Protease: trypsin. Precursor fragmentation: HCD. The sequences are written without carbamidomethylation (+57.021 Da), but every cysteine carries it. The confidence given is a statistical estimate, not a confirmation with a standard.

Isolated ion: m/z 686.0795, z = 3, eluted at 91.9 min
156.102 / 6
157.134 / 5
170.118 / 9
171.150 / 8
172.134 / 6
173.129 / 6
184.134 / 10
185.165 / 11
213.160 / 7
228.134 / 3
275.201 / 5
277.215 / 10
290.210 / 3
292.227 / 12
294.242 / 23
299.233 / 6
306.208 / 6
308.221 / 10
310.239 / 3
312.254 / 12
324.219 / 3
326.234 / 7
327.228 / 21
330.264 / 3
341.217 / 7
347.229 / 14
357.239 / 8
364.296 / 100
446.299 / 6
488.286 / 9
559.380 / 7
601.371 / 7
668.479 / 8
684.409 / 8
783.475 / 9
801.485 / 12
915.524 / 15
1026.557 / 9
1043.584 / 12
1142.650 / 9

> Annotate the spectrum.
347.229 -> y3 +SLK | 446.299 -> y4 +V | 559.380 -> y5 +L | 915.524 -> y8 +NNQ | 1043.584 -> y9 +Q | 1142.650 -> y10 +V | 213.160 -> b2 +IV | 341.217 -> b3 +Q | 488.286 -> b4 +F | 601.371 -> b5 +I | 801.485 -> b7 +VT | 1026.557 -> y9-NH3 | 783.475 -> b7-H2O | 185.165 -> a2

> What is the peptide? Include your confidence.
IVQFIVTLVQNNQLVSLK
Confidence: 0.99